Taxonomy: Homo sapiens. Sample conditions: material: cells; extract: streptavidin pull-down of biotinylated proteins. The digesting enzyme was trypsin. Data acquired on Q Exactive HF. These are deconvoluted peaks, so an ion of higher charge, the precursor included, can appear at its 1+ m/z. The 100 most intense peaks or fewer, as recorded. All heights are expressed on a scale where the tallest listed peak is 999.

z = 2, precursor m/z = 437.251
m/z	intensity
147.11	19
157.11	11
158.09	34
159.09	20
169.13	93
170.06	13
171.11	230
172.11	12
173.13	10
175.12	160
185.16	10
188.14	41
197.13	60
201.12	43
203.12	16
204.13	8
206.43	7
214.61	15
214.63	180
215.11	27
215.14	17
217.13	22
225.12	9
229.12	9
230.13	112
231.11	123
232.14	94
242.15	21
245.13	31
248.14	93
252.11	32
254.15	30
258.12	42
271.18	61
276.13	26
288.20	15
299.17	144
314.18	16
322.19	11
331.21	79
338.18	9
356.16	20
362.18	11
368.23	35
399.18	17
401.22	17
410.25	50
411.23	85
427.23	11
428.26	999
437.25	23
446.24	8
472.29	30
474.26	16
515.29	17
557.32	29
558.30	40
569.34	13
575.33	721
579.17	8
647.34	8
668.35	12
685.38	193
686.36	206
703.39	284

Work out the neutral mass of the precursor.
Multiplying (m/z − 1.00728) by 2 gives a neutral mass of 872.487 Da.

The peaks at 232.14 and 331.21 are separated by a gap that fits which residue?
Difference 99.07, in line with valine (V) (residue mass 99.07).

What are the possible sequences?
#1 GLQFPVGR, probability 99%

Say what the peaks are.
y1-H2O = 157.11, y1-NH3 = 158.09, PV-CO internal = 169.13, b2 = 171.11, y1 = 175.12, PV internal = 197.13, y4^2 = 214.63, y2-NH3 = 215.11, y4^2+i = 215.14, FP-CO internal = 217.13, y2 = 232.14, LQ internal = 242.15, FP internal = 245.13, QF-CO internal = 248.14, PVG internal = 254.15, a3 = 271.18, QF internal = 276.13, b3 = 299.17, y3-NH3 = 314.18, y3 = 331.21, FPVG internal = 401.22, y4-H2O = 410.25, y4-NH3 = 411.23, y4 = 428.26, precursor^2 = 437.25, b4 = 446.24, y5-NH3 = 558.30, y5 = 575.33, y6-NH3 = 686.36, y6 = 703.39